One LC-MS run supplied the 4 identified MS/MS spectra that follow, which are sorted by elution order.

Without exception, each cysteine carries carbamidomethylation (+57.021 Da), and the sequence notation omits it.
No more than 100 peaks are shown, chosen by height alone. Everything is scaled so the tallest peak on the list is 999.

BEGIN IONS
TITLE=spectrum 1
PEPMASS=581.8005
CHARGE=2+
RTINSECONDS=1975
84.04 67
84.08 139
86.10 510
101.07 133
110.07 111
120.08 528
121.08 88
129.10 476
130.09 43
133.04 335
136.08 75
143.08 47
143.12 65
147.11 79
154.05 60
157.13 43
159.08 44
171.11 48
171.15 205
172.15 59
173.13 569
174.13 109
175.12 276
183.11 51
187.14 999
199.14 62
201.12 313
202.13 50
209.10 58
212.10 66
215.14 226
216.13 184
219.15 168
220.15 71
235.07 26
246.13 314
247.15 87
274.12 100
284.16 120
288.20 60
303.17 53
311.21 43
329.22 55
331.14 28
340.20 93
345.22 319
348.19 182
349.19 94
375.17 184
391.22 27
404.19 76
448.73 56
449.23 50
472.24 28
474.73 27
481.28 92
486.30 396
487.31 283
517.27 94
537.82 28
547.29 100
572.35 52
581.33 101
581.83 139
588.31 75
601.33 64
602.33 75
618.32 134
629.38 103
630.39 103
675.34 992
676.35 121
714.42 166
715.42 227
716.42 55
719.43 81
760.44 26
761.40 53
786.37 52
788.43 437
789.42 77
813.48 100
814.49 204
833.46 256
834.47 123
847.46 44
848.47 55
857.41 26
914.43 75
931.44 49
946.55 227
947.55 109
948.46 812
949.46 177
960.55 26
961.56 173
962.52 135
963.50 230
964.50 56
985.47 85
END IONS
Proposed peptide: TICLGASDGLR
Certainty: high, 99%
Precursor error: +4.5 ppm | Cleavages seen: 8 of 10
Explained peaks: 86.10 = immonium L/I, 133.04 = immonium C(cam), 175.12 = y1, 187.14 = a2, 215.14 = b2, 288.20 = y2, 331.14 = int. CLG, 345.22 = y3, 375.17 = b3, 474.73 = y9^2, 547.29 = y5, 618.32 = y6, 675.34 = y7, 676.35 = y7 iso1, 788.43 = y8, 931.44 = y9-17, 948.46 = y9, 949.46 = y9 iso1
Probable co-eluting peptide: SLFVIDPNKK (2+, m/z 580.84): 147.11 = y1, 201.12 = b2, 348.19 = b3, 486.30 = y4, 601.33 = y5, 714.42 = y6, 813.48 = y7, 960.55 = y8

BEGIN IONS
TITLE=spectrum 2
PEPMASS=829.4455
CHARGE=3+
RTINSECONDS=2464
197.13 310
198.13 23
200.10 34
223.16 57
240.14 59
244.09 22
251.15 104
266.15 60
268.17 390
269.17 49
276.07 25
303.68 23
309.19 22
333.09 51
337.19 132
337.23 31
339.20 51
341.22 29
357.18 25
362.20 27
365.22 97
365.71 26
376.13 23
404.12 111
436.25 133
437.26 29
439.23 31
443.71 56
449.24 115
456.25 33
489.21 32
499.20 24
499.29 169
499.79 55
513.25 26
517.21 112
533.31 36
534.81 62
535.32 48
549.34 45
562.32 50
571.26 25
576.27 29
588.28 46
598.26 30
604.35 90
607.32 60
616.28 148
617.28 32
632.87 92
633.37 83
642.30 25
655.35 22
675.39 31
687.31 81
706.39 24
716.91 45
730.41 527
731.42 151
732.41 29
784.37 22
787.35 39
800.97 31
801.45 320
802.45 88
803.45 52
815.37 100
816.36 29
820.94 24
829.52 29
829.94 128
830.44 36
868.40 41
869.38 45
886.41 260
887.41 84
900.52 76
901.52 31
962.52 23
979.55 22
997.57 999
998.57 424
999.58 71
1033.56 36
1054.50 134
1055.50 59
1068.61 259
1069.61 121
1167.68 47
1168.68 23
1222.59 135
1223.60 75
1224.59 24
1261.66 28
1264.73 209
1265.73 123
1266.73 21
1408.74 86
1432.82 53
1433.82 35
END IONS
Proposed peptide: CDGALVAQAPQPPVAPVAPAITSQK
Certainty: fairly high, 90%
Precursor error: +5.9 ppm | Cleavages seen: 9 of 24
Explained peaks: 276.07 = b2, 333.09 = b3, 362.20 = y3, 376.13 = a4, 404.12 = b4, 489.21 = a5, 499.20 = b5-18, 517.21 = b5, 588.28 = a6, 598.26 = b6-18, 616.28 = b6, 617.28 = b6 iso1, 687.31 = b7, 800.97 = y16^2, 815.37 = b8, 868.40 = b9-18, 869.38 = b9-17, 886.41 = b9, 887.41 = b9 iso1, 900.52 = y18^2, 1068.61 = y22-18^2

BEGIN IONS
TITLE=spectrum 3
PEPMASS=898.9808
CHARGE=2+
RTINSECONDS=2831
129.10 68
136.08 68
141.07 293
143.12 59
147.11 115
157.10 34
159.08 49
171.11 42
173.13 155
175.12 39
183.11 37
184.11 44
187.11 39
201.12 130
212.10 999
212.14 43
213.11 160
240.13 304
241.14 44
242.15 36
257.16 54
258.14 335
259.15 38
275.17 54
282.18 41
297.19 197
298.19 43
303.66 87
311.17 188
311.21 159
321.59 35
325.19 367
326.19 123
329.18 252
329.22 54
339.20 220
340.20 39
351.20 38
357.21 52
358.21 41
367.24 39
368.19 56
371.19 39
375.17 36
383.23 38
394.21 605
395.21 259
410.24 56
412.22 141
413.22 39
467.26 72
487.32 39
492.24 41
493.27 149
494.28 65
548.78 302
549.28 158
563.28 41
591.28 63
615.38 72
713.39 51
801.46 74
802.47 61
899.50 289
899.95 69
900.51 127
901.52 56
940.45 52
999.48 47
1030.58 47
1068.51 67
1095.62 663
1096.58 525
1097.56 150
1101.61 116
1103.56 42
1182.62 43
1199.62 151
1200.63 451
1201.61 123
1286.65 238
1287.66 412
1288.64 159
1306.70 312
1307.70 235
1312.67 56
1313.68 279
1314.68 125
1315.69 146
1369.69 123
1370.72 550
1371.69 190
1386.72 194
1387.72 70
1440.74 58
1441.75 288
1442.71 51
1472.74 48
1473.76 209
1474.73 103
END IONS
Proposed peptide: VGTVAGPDAEVWQLVQK
Certainty: fairly high, 90%
Precursor error: +0.1 ppm | Cleavages seen: 9 of 16
Explained peaks: 129.10 = a2, 147.11 = y1, 157.10 = b2, 240.13 = b3-18, 241.14 = b3-18 iso1, 257.16 = y2-18, 258.14 = b3, 259.15 = b3 iso1, 275.17 = y2, 329.22 = a4, 339.20 = b4-18, 340.20 = b4-18 iso1, 357.21 = b4, 410.24 = b5-18, 467.26 = b6-18, 487.32 = y4, 615.38 = y5, 801.46 = y6, 802.47 = y6 iso1, 1369.69 = y12, 1440.74 = y13

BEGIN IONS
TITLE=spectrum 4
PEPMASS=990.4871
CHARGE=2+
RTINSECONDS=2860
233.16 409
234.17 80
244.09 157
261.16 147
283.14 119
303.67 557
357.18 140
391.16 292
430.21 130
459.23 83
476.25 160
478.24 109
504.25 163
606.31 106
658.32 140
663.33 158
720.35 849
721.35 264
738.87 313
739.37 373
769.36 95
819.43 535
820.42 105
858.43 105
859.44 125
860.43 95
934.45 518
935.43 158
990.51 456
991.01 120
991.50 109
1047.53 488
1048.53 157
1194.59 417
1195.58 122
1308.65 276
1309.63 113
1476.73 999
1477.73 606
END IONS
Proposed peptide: LFGGEPANFLDVGGGATTEK
Certainty: high, 99%
Precursor error: -2.0 ppm | Cleavages seen: 10 of 19
Explained peaks: 233.16 = a2, 234.17 = a2 iso1, 244.09 = int. GGE, 261.16 = b2, 283.14 = int. PAN, 391.16 = int. FGGE, 430.21 = int. PANF, 476.25 = a5, 504.25 = b5, 606.31 = y6, 658.32 = int. PANFLD, 663.33 = y7, 720.35 = y8, 721.35 = y8 iso1, 738.87 = y15^2, 739.37 = y15^2 iso1, 769.36 = b8-17, 819.43 = y9, 934.45 = y10, 1047.53 = y11, 1194.59 = y12, 1195.58 = y12 iso1, 1308.65 = y13, 1476.73 = y15, 1477.73 = y15 iso1

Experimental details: organism=Burkholderia sp. H5.7(2011). The sample: strain: SRS-46; genome: SAMN08567954; material: cells; treatment: untreated (no uranium); dose: 0 µM uranium; time: 1 day; medium: 4 M medium with 0.04% yeast extract. Digestion was done with trypsin. Instrument: Q Exactive.